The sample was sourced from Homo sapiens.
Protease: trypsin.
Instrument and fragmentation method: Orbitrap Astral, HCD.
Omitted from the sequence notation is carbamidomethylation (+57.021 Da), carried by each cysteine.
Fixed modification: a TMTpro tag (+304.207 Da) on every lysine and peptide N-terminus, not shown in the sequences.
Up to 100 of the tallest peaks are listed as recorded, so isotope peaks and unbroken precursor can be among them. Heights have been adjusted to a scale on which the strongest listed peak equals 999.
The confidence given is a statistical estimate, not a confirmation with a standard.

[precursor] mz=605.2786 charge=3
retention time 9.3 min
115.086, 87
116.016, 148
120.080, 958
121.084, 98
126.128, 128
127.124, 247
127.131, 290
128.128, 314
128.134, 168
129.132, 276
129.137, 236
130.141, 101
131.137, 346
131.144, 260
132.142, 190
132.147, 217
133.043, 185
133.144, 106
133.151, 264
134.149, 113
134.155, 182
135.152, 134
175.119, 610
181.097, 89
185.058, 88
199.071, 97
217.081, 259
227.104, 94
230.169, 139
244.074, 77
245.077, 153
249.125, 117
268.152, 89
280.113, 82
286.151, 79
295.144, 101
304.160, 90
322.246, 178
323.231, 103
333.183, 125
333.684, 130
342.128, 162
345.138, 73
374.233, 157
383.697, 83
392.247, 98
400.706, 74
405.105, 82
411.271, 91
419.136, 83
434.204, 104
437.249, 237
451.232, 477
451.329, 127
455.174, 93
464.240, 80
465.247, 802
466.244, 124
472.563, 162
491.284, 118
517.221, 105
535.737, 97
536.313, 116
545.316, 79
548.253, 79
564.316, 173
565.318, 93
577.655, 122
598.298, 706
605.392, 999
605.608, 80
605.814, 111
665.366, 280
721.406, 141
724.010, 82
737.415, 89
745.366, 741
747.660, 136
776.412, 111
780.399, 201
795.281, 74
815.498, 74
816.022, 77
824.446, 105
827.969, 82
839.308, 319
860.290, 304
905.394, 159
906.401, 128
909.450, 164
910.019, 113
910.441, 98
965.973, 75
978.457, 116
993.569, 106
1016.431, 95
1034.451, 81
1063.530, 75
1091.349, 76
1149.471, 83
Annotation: 120.080 F immonium, 121.084 F immonium 13C, 126.128 reporter ion, 127.124 reporter ion, 127.131 reporter ion, 128.128 reporter ion, 128.134 reporter ion, 129.132 reporter ion, 129.137 reporter ion, 130.141 reporter ion, 131.137 reporter ion, 131.144 reporter ion, 132.142 reporter ion, 132.147 reporter ion, 133.043 C(cam) immonium, 133.144 reporter ion, 133.151 reporter ion, 134.149 reporter ion, 134.155 reporter ion, 135.152 reporter ion, 175.119 y(1), 199.071 internal TD-H2O, 217.081 internal TD, 245.077 internal DE, 286.151 y(2)-H2O, 295.144 internal FF, 304.160 y(2), 434.204 y(3)-NH3, 437.249 a(1), 451.232 y(3), 455.174 internal CFF, 465.247 b(1), 536.313 a(2), 564.316 b(2), 565.318 b(2) 13C, 598.298 y(4), 665.366 b(3), 745.366 y(5), 780.399 b(4), 905.394 y(6), 906.401 y(6) 13C, 909.450 b(5), 1016.431 y(7)-H2O, 1034.451 y(7), 1149.471 y(8)
Peptide call: CVTDECFFFER (0.99)
Calculated mass: 1812.8136 Da
Mass error: +0.2 ppm
Intensity explained: 61%
Bonds covered: 10 of 10
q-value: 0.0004
Source protein: Fibroblast growth factor 2 (FGF2, P09038)
Organism: Homo sapiens
Observed mass: 1812.814 Da
Order not fixed by the main ion series: none